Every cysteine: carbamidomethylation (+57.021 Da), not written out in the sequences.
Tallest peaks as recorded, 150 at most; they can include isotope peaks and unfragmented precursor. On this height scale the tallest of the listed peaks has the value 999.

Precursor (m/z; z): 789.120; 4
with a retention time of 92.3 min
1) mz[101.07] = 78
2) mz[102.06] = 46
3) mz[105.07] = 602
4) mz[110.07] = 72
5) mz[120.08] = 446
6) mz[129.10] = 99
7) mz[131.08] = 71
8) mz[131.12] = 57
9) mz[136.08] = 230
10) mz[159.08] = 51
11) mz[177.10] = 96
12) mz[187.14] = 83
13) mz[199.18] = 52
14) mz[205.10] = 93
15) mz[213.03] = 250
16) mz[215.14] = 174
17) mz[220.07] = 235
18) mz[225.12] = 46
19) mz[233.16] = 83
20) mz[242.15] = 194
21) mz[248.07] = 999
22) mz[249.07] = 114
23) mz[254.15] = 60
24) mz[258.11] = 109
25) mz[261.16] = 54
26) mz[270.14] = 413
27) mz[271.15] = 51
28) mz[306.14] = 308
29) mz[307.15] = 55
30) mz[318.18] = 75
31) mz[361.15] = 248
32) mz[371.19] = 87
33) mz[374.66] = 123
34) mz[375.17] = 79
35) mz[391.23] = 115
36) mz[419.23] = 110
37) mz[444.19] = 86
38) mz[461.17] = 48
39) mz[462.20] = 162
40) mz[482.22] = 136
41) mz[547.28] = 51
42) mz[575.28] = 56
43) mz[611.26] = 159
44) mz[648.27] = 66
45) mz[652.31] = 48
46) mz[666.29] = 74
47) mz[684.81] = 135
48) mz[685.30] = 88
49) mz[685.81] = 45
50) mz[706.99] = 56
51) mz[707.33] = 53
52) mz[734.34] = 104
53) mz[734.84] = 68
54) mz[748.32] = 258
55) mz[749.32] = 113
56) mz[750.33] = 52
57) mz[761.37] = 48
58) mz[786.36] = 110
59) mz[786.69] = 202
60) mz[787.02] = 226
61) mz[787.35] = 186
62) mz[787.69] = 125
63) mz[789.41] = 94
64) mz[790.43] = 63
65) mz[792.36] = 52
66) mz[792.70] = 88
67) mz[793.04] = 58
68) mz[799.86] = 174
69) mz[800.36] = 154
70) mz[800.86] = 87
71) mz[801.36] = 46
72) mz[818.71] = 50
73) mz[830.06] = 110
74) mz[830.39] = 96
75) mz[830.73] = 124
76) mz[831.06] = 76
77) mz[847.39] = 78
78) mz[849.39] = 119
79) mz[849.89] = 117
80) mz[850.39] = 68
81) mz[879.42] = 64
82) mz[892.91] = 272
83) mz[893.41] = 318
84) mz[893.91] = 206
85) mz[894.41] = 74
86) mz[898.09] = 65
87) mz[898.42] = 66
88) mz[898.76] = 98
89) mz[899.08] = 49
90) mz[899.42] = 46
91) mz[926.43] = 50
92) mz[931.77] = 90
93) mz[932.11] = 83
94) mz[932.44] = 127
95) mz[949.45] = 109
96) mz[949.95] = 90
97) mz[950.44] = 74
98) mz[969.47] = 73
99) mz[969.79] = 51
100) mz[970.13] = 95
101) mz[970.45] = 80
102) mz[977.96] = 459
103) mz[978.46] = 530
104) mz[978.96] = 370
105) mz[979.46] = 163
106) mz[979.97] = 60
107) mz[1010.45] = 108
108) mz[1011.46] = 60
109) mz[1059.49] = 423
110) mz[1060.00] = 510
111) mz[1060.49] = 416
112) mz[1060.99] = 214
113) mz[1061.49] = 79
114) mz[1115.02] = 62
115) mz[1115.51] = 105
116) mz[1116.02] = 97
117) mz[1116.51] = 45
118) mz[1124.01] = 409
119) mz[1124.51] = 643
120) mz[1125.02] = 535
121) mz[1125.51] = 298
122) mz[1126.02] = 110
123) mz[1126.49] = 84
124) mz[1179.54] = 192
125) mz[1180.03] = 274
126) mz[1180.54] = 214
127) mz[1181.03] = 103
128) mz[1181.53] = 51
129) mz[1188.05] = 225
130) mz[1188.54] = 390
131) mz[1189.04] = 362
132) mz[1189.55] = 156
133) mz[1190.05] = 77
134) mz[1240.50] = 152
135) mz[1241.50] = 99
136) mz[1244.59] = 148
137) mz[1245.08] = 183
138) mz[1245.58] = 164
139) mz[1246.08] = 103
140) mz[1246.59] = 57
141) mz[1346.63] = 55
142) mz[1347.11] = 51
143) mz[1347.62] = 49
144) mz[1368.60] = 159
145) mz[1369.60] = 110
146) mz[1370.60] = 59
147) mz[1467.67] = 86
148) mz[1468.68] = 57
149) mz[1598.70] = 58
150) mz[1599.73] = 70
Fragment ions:
* 101.07 = Imm-Q
* 102.06 = Imm-E
* 110.07 = Imm-H
* 120.08 = Imm-F
* 131.08 = internal-TG-28
* 136.08 = Imm-Y
* 159.08 = internal-TG
* 177.10 = internal-GF-28
* 187.14 = internal-LT-28
* 205.10 = internal-GF
* 215.14 = internal-LT
* 220.07 = a2
* 233.16 = internal-FL-28
* 242.15 = internal-LQ
* 248.07 = b2
* 249.07 = b2 iso1
* 258.11 = internal-QE
* 261.16 = internal-FL
* 306.14 = internal-TGF
* 307.15 = internal-TGF iso1
* 318.18 = internal-GFL
* 361.15 = b3
* 371.19 = internal-LQE
* 374.66 = y5^2
* 375.17 = internal-CLT
* 419.23 = internal-LTGF
* 444.19 = b4-18
* 462.20 = b4
* 482.22 = y3
* 611.26 = y4
* 652.31 = y16^3
* 666.29 = b6
* 684.81 = y10^2
* 685.30 = y10^2 iso1
* 685.81 = y10^2 iso2
* 734.34 = y11^2
* 734.84 = y11^2 iso1
* 748.32 = y5
* 749.32 = y5 iso1
* 761.37 = b7-18
* 792.36 = y19^3
* 792.70 = y19^3 iso1
* 793.04 = y19^3 iso2
* 799.86 = y12^2
* 800.36 = y12^2 iso1
* 800.86 = y12^2 iso2
* 801.36 = y12^2 iso3
* 830.06 = y20^3
* 830.39 = y20^3 iso1
* 830.73 = y20^3 iso2
* 831.06 = y20^3 iso3
* 847.39 = y6
* 849.39 = y13^2
* 849.89 = y13^2 iso1
* 892.91 = y14^2
* 893.41 = y14^2 iso1
* 893.91 = y14^2 iso2
* 894.41 = y14^2 iso3
* 898.09 = y22^3
* 898.42 = y22^3 iso1
* 898.76 = y22^3 iso2
* 931.77 = y23^3
* 932.11 = y23^3 iso1
* 949.45 = y15^2
* 949.95 = y15^2 iso1
* 969.47 = y24^3
* 977.96 = y16^2
* 978.46 = y16^2 iso1
* 978.96 = y16^2 iso2
* 979.46 = y16^2 iso3
* 1010.45 = y7
* 1011.46 = y7 iso1
* 1059.49 = y17^2
* 1060.00 = y17^2 iso1
* 1060.49 = y17^2 iso2
* 1060.99 = y17^2 iso3
* 1115.02 = y18-18^2
* 1115.51 = y18-17^2
* 1116.02 = y18-17^2 iso1
* 1116.51 = y18-17^2 iso2
* 1124.01 = y18^2
* 1124.51 = y18^2 iso1
* 1125.02 = y18^2 iso2
* 1179.54 = y19-17^2
* 1180.03 = y19-17^2 iso1
* 1180.54 = y19-17^2 iso2
* 1181.03 = y19-17^2 iso3
* 1188.05 = y19^2
* 1188.54 = y19^2 iso1
* 1189.04 = y19^2 iso2
* 1189.55 = y19^2 iso3
* 1240.50 = y9
* 1241.50 = y9 iso1
* 1244.59 = y20^2
* 1346.63 = y22^2
* 1368.60 = y10
* 1467.67 = y11
* 1468.68 = y11 iso1
* 1598.70 = y12
Rank 1: SCLTGFLQEYGLSVMVKDDYVHEFCR
How sure: almost certain, 99%
Mods: only the fixed ones | Chemical formula: C139H209N35O43S3 | Explained intensity: 75% | Cleavages seen: 20 of 25 | Source protein: NEDD8-activating enzyme E1 regulatory subunit (NAE1, Q13564) | Residues: 459-484 | Protein's organism: Homo sapiens | Residues the ladder does not order: S1-C2, G5-F6, F24-R26

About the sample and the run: The analysed material came from Homo sapiens. Sample details: extract: whole proteome; method: triplex SILAC (light/medium/heavy), basic reversed-phase fractionation, Q Exactive; silac mix: light DMSO, medium lenalidomide 1 uM, heavy lenalidomide 10 uM; fraction: 01. The proteins underwent trypsin digestion. Precursors were fragmented using HCD.